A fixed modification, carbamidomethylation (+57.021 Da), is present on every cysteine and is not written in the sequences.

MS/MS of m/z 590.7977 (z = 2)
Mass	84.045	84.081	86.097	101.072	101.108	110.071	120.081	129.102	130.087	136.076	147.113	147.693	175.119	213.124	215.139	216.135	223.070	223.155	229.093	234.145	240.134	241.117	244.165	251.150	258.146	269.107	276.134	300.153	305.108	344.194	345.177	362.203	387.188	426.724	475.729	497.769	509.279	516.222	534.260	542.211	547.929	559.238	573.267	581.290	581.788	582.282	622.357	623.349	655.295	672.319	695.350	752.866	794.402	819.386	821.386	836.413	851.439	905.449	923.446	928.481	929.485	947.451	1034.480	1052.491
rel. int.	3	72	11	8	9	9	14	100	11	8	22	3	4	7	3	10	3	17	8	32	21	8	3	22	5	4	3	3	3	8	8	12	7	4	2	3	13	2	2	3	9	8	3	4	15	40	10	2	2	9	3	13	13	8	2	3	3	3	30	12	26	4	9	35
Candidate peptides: {"KEEGDIFQSK": "99%"}
Modifications: none | Calculated monoisotopic mass: 1179.5772 Da | Mass error: +3.1 ppm | Explained intensity: 75% | Bond coverage: 8 of 9 | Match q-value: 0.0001 | Source protein: 60S ribosomal protein L6 (PSYICH_LOCUS9809, A0A9P0D5C6) | Location: 199-208 | Protein's organism: Psylliodes chrysocephalus | Measured neutral mass: 1179.581 Da
Annotation: immonium E-H2O at 84.05, immonium K-NH3 at 84.08, immonium L/I at 86.10, immonium Q at 101.07, a1 at 101.11, immonium F at 120.08, y1-H2O at 129.10, y1-NH3 at 130.09, y1 at 147.11, y2-H2O at 216.14, y2 at 234.15, b2-H2O at 240.13, b2-NH3 at 241.12, b2 at 258.15, internal FQ at 276.13, y3-H2O at 344.19, y3-NH3 at 345.18, y3 at 362.20, b3 at 387.19, y4 at 509.28, b5-NH3 at 542.21, b5 at 559.24, prec-H2O^2 at 581.79, prec-NH3^2 at 582.28, y5 at 622.36, b6-NH3 at 655.30, b6 at 672.32, y7 at 794.40, b7 at 819.39, y8-H2O at 905.45, y8 at 923.45, b8 at 947.45, b9 at 1034.48, y9 at 1052.49

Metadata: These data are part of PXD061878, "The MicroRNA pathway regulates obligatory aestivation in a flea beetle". The sample is from Psylliodes chrysocephalus. enzyme=trypsin. Precursors were fragmented using HCD; instrument: Q Exactive.